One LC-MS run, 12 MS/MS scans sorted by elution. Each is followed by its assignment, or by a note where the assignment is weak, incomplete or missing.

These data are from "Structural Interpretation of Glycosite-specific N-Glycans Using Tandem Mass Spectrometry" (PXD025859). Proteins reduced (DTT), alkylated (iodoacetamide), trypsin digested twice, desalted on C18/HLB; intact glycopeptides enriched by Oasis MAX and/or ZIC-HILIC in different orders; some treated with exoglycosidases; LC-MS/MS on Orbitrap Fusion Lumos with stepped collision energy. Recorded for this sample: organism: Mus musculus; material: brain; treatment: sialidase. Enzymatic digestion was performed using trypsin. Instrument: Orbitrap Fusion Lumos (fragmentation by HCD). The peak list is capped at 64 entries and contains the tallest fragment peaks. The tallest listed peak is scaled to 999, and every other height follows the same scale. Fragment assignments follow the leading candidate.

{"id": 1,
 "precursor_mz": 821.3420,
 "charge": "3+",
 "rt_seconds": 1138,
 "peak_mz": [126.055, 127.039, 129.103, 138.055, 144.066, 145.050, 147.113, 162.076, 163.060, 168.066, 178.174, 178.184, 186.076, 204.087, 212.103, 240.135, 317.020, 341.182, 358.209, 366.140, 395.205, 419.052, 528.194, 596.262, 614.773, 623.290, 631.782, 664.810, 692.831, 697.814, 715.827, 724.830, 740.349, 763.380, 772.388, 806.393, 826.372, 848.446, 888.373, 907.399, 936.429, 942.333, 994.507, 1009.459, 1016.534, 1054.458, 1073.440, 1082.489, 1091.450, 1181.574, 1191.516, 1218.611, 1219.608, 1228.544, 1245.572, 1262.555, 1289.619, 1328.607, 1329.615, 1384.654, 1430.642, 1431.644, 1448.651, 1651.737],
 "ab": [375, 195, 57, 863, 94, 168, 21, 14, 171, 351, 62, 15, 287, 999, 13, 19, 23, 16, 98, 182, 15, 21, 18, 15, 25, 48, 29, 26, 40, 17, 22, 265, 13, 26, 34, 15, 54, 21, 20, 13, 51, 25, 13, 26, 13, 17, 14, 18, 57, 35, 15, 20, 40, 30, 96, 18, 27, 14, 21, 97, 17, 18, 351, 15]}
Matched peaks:
m/z 147.113: y(1)
m/z 358.209: y(3)
m/z 395.205: b(4)
m/z 888.373: b(8)
m/z 129.103: y(1)-H2O
m/z 341.182: y(3)-NH3
m/z 240.135: b(3)-H2O
m/z 138.055: HexNAc fragment oxonium
m/z 144.066: HexNAc fragment oxonium
m/z 168.066: HexNAc-2H2O oxonium
m/z 186.076: HexNAc-H2O oxonium
m/z 204.087: HexNAc oxonium
m/z 366.140: HexHexNAc oxonium
m/z 528.194: Hex2HexNAc oxonium
m/z 623.290: Y0++
m/z 724.830: Y1++
m/z 826.372: Y2++
m/z 907.399: Y3++
m/z 1245.572: Y0
m/z 1448.651: Y1
m/z 1651.737: Y2
m/z 212.103: int(PN)
Top candidate: SVAHNM(ox)TMPNK, glycosylated (about 1216 Da of glycan, composition uncertain)
Conf.: 0.90
Measured neutral mass: 2461.004 Da

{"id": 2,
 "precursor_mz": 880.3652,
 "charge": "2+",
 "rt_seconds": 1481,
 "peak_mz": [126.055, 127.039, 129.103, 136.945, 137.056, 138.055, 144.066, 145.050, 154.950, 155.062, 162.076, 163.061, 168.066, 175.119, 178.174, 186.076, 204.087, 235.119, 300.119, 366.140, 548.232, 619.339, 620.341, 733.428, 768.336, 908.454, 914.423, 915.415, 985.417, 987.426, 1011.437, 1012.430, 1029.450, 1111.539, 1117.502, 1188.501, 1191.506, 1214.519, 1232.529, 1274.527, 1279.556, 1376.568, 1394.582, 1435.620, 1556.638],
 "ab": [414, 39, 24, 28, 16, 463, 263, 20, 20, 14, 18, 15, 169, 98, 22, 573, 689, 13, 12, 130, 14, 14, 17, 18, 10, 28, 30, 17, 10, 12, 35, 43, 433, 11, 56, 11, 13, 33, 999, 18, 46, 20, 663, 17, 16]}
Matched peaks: no assignments
Top candidate: not identified
Measured neutral mass: 1758.716 Da

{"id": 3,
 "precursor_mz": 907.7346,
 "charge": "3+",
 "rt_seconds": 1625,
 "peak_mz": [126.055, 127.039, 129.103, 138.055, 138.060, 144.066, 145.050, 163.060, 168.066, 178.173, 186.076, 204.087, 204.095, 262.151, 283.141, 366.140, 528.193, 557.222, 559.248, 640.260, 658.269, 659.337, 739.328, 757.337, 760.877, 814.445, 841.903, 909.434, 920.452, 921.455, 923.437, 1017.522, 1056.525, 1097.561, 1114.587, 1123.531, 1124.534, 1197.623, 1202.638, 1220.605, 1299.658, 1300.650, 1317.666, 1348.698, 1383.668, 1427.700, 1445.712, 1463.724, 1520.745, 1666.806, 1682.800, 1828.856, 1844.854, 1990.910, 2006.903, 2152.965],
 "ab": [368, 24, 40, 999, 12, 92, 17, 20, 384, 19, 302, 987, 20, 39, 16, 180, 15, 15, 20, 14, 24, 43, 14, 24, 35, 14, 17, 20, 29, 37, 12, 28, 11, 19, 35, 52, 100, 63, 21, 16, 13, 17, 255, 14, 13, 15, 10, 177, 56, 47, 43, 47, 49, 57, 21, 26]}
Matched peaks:
m/z 262.151: y(2)
m/z 814.445: y(7)
m/z 283.141: b(3)-H2O
m/z 923.437: b(9)-NH3
m/z 138.055: HexNAc fragment oxonium
m/z 144.066: HexNAc fragment oxonium
m/z 168.066: HexNAc-2H2O oxonium
m/z 186.076: HexNAc-H2O oxonium
m/z 204.087: HexNAc oxonium
m/z 366.140: HexHexNAc oxonium
m/z 528.193: Hex2HexNAc oxonium
m/z 659.337: Y1++
m/z 760.877: Y2++
m/z 841.903: Y3++
m/z 1114.587: Y0
m/z 1317.666: Y1
m/z 1463.724: Y1+Fuc
m/z 1520.745: Y2
m/z 1666.806: Y2+Fuc
m/z 1682.800: Y3
m/z 1844.854: Y4
m/z 2006.903: Y5
Top candidate: DGKPLLN(HexNAc4Hex4Fuc1)DSR
Conf.: 0.90
Elemental formula: C108H181N19O61
Mass error: +6.4 ppm
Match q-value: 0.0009
Measured neutral mass: 2720.182 Da

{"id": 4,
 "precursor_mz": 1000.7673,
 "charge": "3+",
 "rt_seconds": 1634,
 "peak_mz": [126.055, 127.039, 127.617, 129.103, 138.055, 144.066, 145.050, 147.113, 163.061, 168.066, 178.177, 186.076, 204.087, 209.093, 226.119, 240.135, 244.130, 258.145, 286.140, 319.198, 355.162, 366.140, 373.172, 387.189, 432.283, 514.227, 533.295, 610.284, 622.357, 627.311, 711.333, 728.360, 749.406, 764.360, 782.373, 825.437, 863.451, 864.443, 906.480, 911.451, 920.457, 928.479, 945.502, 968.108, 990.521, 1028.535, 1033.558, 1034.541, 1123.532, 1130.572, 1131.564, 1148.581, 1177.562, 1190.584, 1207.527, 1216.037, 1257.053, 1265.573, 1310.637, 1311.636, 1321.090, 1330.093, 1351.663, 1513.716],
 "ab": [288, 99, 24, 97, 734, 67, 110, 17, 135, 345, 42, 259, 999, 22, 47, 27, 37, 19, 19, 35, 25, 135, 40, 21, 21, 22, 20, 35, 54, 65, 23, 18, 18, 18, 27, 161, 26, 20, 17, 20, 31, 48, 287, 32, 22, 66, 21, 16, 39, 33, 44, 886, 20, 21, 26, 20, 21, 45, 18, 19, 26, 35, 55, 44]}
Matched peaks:
m/z 147.113: y(1)
m/z 319.198: y(3)
m/z 432.283: y(4)
m/z 286.140: b(3)
m/z 514.227: b(5)
m/z 627.311: b(6)
m/z 728.360: b(7)
m/z 129.103: y(1)-H2O
m/z 610.284: b(6)-NH3
m/z 711.333: b(7)-NH3
m/z 782.373: b(8)-NH3
m/z 258.145: a(3)
m/z 138.055: HexNAc fragment oxonium
m/z 144.066: HexNAc fragment oxonium
m/z 168.066: HexNAc-2H2O oxonium
m/z 186.076: HexNAc-H2O oxonium
m/z 204.087: HexNAc oxonium
m/z 366.140: HexHexNAc oxonium
m/z 945.502: Y0
m/z 1148.581: Y1
m/z 1351.663: Y2
m/z 1513.716: Y3
Top candidate: DAVNNITAK carrying about 2054 Da of N-glycan of unsettled composition, taking the precursor as the M+1 isotope peak
Conf.: 0.90
Measured neutral mass: 2999.280 Da

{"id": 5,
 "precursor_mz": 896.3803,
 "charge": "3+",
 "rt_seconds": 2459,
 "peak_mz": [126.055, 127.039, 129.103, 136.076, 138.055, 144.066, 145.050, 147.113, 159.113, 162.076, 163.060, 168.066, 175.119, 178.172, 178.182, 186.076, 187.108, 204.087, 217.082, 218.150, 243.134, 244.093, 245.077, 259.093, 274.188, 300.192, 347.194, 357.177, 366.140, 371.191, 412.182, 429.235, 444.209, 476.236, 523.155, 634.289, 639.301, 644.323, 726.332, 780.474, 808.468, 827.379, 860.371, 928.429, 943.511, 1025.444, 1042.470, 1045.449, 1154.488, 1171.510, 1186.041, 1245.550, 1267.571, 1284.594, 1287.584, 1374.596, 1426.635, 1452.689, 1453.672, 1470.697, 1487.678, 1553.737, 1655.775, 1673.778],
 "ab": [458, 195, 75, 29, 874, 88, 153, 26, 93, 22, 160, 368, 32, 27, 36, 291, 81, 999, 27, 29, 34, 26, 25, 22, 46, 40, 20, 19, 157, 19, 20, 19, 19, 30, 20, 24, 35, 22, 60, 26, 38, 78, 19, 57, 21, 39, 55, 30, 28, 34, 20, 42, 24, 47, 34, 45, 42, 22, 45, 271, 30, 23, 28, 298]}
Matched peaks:
m/z 147.113: y(1)
m/z 218.150: y(2)
m/z 347.194: y(3)
m/z 476.236: y(4)
m/z 639.301: y(5)
m/z 726.332: y(6)
m/z 827.379: y(7)
m/z 928.429: y(8)
m/z 1042.470: y(9)
m/z 1171.510: y(10)
m/z 1284.594: y(11)
m/z 187.108: b(2)
m/z 300.192: b(3)
m/z 429.235: b(4)
m/z 644.323: b(6)
m/z 129.103: y(1)-H2O
m/z 1025.444: y(9)-NH3
m/z 1154.488: y(10)-NH3
m/z 1267.571: y(11)-NH3
m/z 634.289: y(11)-NH3++
m/z 159.113: a(2)
m/z 138.055: HexNAc fragment oxonium
m/z 144.066: HexNAc fragment oxonium
m/z 168.066: HexNAc-2H2O oxonium
m/z 186.076: HexNAc-H2O oxonium
m/z 204.087: HexNAc oxonium
m/z 366.140: HexHexNAc oxonium
m/z 1470.697: Y0
m/z 1673.778: Y1
m/z 243.134: int(LE)
m/z 244.093: int(EN)
m/z 259.093: int(EE)
m/z 357.177: int(LEN)
m/z 136.076: imm(Y)
Top candidate: SVLENTTSYEEAK plus an N-glycan near 1216 Da; its composition is open
Conf.: 0.90
Measured neutral mass: 2686.119 Da

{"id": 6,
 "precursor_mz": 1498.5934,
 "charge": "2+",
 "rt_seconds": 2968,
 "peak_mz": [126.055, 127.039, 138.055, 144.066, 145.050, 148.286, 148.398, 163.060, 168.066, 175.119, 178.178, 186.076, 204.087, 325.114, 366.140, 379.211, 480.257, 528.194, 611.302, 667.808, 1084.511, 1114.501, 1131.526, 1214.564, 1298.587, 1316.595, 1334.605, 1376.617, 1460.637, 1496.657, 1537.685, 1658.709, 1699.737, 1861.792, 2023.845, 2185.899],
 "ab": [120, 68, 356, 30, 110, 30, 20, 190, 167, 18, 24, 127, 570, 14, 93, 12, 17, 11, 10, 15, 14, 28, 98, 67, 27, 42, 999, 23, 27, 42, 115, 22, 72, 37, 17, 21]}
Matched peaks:
m/z 175.119: y(1)
m/z 379.211: y(3)
m/z 480.257: y(4)
m/z 611.302: y(5)
m/z 138.055: HexNAc fragment oxonium
m/z 144.066: HexNAc fragment oxonium
m/z 168.066: HexNAc-2H2O oxonium
m/z 186.076: HexNAc-H2O oxonium
m/z 204.087: HexNAc oxonium
m/z 366.140: HexHexNAc oxonium
m/z 528.194: Hex2HexNAc oxonium
m/z 667.808: Y1++
m/z 1131.526: Y0
m/z 1334.605: Y1
m/z 1537.685: Y2
m/z 1699.737: Y3
m/z 1861.792: Y4
m/z 2023.845: Y5
Top candidate: YSGVN(HexNAc2Hex9)MTGFR
Conf.: 0.90
Elemental formula: C119H190N16O70S
Mass error: +6.7 ppm
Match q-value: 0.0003
Measured neutral mass: 2995.172 Da

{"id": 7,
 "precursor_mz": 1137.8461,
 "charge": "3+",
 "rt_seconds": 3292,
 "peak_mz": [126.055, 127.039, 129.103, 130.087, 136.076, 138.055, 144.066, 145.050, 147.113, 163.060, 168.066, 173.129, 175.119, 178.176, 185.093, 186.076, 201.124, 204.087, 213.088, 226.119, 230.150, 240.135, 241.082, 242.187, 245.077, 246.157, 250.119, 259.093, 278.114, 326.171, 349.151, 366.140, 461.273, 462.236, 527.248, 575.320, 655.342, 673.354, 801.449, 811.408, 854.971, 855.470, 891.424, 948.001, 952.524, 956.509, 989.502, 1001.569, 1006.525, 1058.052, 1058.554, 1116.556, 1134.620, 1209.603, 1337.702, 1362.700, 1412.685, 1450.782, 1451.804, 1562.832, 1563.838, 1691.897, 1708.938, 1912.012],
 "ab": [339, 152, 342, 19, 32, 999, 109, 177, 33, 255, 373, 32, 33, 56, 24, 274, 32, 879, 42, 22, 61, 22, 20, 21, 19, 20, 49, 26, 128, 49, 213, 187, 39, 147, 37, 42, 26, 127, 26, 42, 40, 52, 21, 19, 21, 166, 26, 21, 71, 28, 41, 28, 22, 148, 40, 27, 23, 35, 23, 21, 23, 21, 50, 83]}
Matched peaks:
m/z 147.113: y(1)
m/z 1006.525: y(9)
m/z 1134.620: y(10)
m/z 278.114: b(2)
m/z 349.151: b(3)
m/z 462.236: b(4)
m/z 575.320: b(5)
m/z 1562.832: b(14)
m/z 129.103: y(1)-H2O
m/z 130.087: y(1)-NH3
m/z 230.150: y(2)-H2O
m/z 989.502: y(9)-NH3
m/z 250.119: a(2)
m/z 138.055: HexNAc fragment oxonium
m/z 144.066: HexNAc fragment oxonium
m/z 168.066: HexNAc-2H2O oxonium
m/z 186.076: HexNAc-H2O oxonium
m/z 204.087: HexNAc oxonium
m/z 366.140: HexHexNAc oxonium
m/z 854.971: Y0++
m/z 956.509: Y1++
m/z 1058.052: Y2++
m/z 1708.938: Y0
m/z 1912.012: Y1
m/z 242.187: int(IK)
m/z 136.076: imm(Y)
m/z 855.470: Y0++ 13C
m/z 1058.554: Y2++ 13C
m/z 1563.838: b(14) 13C
Top candidate: NYAIIKPIGFN(HexNAc2Hex8)ETTK
Conf.: 0.90
Elemental formula: C143H231N21O73
Mass error: +4.6 ppm
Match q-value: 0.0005
Source protein: Integrin beta-8 (Itgb8, Q0VBD0)
Measured neutral mass: 3410.516 Da

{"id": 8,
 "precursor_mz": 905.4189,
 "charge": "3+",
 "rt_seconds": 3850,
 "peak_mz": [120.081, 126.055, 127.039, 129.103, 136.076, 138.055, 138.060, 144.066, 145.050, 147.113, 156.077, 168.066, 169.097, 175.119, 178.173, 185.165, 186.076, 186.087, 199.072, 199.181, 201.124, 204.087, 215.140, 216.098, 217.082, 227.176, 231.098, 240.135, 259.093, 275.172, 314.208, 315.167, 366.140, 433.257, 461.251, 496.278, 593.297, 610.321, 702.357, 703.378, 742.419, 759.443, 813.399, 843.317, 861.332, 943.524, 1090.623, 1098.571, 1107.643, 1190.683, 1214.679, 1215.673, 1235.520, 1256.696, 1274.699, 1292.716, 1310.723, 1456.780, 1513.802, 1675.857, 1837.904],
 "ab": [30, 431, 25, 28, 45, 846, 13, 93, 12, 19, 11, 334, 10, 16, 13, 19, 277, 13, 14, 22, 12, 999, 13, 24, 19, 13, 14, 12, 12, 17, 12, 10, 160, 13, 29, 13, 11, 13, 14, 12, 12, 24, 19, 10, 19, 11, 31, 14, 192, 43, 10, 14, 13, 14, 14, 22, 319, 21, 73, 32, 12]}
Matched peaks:
m/z 147.113: y(1)
m/z 496.278: y(4)
m/z 610.321: y(5)
m/z 314.208: b(3)
m/z 759.443: b(7)
m/z 129.103: y(1)-H2O
m/z 593.297: y(5)-NH3
m/z 742.419: b(7)-NH3
m/z 943.524: b(9)-H2O
m/z 185.165: a(2)
m/z 138.055: HexNAc fragment oxonium
m/z 144.066: HexNAc fragment oxonium
m/z 168.066: HexNAc-2H2O oxonium
m/z 186.076: HexNAc-H2O oxonium
m/z 204.087: HexNAc oxonium
m/z 366.140: HexHexNAc oxonium
m/z 1107.643: Y0
m/z 1310.723: Y1
m/z 1456.780: Y1+Fuc
m/z 1513.802: Y2
m/z 1675.857: Y3
m/z 1837.904: Y4
m/z 186.087: int(AN)
m/z 215.140: int(LT)
m/z 120.081: imm(F)
Top candidate: VLTLAN(HexNAc4Hex4Fuc1)FTTK
Conf.: 0.90
Elemental formula: C113H188N16O59
Mass error: +5.4 ppm
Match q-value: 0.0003
Source protein: Thy-1 membrane glycoprotein (Thy1, P01831)
Measured neutral mass: 2713.235 Da

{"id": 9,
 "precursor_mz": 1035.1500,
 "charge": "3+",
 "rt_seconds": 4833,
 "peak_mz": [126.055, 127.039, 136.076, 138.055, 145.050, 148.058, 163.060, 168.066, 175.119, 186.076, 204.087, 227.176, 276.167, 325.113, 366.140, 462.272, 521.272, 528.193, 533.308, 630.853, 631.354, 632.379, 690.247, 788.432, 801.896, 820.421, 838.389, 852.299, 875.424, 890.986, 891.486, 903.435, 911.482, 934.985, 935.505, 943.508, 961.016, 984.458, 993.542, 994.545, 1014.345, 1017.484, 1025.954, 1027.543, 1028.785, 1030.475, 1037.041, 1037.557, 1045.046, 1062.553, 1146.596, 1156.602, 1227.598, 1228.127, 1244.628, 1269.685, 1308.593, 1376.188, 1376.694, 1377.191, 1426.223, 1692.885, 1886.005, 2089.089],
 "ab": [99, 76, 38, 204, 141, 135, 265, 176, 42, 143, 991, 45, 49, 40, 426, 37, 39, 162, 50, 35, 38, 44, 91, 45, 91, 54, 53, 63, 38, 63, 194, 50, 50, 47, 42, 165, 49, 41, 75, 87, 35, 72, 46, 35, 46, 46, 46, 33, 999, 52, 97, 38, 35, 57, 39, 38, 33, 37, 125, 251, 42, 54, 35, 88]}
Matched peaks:
m/z 175.119: y(1)
m/z 276.167: y(2)
m/z 227.176: b(2)
m/z 1027.543: b(9)
m/z 1156.602: b(10)
m/z 1269.685: b(11)
m/z 138.055: HexNAc fragment oxonium
m/z 168.066: HexNAc-2H2O oxonium
m/z 186.076: HexNAc-H2O oxonium
m/z 204.087: HexNAc oxonium
m/z 366.140: HexHexNAc oxonium
m/z 528.193: Hex2HexNAc oxonium
m/z 943.508: Y0++
m/z 1045.046: Y1++
m/z 1146.596: Y2++
m/z 1227.598: Y3++
m/z 1886.005: Y0
m/z 2089.089: Y1
Top candidate: ILIWEDGSLEINN(HexNAc2Hex5)ITR picked at isotope +1
Conf.: 0.90
Elemental formula: C130H212N24O62
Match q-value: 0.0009
Measured neutral mass: 3102.428 Da (M+1 peak)

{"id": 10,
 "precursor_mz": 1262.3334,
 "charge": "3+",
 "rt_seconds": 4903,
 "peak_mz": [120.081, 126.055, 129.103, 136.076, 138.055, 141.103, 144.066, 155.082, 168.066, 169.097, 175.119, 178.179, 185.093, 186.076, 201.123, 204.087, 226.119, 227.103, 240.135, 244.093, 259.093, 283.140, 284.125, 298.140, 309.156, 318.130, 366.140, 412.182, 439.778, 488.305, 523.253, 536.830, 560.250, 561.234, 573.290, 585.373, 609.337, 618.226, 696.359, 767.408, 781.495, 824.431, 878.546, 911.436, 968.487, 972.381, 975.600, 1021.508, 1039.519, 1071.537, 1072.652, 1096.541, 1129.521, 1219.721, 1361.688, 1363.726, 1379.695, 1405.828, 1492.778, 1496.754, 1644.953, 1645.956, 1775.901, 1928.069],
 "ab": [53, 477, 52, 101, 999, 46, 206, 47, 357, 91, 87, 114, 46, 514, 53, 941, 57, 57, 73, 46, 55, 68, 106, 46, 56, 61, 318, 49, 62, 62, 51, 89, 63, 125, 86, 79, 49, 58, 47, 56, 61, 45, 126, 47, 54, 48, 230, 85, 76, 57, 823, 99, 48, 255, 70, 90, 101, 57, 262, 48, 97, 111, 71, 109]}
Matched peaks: no assignments
Top candidate: no confident match
Measured neutral mass: 3783.978 Da

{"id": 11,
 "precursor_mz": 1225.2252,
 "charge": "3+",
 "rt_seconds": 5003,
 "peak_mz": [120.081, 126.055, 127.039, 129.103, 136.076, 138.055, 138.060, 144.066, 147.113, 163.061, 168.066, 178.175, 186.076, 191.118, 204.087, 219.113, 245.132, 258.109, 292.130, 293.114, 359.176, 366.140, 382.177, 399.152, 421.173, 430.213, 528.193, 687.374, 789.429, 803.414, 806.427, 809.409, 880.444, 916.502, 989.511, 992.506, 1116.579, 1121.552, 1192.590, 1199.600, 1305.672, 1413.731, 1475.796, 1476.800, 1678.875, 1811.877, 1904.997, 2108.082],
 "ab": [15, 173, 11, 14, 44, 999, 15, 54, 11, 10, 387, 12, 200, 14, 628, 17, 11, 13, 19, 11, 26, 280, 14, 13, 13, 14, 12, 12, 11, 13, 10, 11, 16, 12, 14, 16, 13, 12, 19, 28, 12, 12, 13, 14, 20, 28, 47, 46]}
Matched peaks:
m/z 147.113: y(1)
m/z 789.429: y(6)
m/z 989.511: y(8)
m/z 1475.796: y(12)
m/z 245.132: b(2)
m/z 359.176: b(3)
m/z 430.213: b(4)
m/z 803.414: b(7)
m/z 916.502: b(8)
m/z 1116.579: b(10)
m/z 129.103: y(1)-H2O
m/z 138.055: HexNAc fragment oxonium
m/z 144.066: HexNAc fragment oxonium
m/z 168.066: HexNAc-2H2O oxonium
m/z 186.076: HexNAc-H2O oxonium
m/z 204.087: HexNAc oxonium
m/z 366.140: HexHexNAc oxonium
m/z 528.193: Hex2HexNAc oxonium
m/z 1904.997: Y0
m/z 2108.082: Y1
m/z 687.374: int(PLYLAE)
m/z 136.076: imm(Y)
m/z 1476.800: y(12) 13C
Top candidate: LMNAPLYLAEWQNITK carrying about 1769 Da of N-glycan of unsettled composition
Conf.: 0.90
Measured neutral mass: 3672.654 Da

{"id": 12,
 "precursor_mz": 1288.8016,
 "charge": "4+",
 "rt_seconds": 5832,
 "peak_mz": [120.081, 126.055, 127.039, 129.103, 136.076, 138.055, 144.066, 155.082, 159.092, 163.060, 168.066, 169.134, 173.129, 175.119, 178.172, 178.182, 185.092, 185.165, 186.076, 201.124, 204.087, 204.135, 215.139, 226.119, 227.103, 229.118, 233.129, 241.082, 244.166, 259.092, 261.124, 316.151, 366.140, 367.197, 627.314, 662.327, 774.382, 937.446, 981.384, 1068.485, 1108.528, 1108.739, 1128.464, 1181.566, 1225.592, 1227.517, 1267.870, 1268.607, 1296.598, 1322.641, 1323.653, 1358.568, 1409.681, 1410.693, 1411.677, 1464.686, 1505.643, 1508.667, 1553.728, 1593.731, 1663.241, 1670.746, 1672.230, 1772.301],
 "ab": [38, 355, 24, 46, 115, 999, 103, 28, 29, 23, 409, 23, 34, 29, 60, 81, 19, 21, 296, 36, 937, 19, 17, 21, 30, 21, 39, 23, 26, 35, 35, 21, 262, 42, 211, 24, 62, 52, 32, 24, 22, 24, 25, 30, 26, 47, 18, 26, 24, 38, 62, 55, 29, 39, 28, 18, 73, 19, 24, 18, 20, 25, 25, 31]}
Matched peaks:
m/z 204.135: y(2)
m/z 367.197: y(3)
m/z 627.314: y(5)
m/z 774.382: y(6)
m/z 937.446: y(7)
m/z 1068.485: y(8)
m/z 1181.566: y(9)
m/z 1296.598: y(10)
m/z 1409.681: y(11)
m/z 1553.728: y(13)
m/z 981.384: b(9)
m/z 1128.464: b(10)
m/z 1227.517: b(11)
m/z 1358.568: b(12)
m/z 1505.643: b(13)
m/z 129.103: y(1)-H2O
m/z 1268.607: y(22)-H2O++
m/z 138.055: HexNAc fragment oxonium
m/z 144.066: HexNAc fragment oxonium
m/z 168.066: HexNAc-2H2O oxonium
m/z 186.076: HexNAc-H2O oxonium
m/z 204.087: HexNAc oxonium
m/z 366.140: HexHexNAc oxonium
m/z 1670.746: Y0++
m/z 1772.301: Y1++
m/z 173.129: int(SI-CO)
m/z 201.124: int(SI)
m/z 229.118: int(ID)
m/z 233.129: int(PY-CO)
m/z 261.124: int(PY)
m/z 316.151: int(SID)
m/z 120.081: imm(F)
m/z 136.076: imm(Y)
m/z 1410.693: y(11) 13C
Top candidate: DEDAENLGHFVMFPAN(HexNAc5Hex4Fuc1)GSIDLMYFPYYGK picked at isotope +2
Conf.: 0.90
Elemental formula: C224H329N39O95S2
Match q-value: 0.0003
Source protein: Sodium/potassium-transporting ATPase subunit beta-2 (Atp1b2, P14231)
Measured neutral mass: 5151.177 Da (M+2 peak)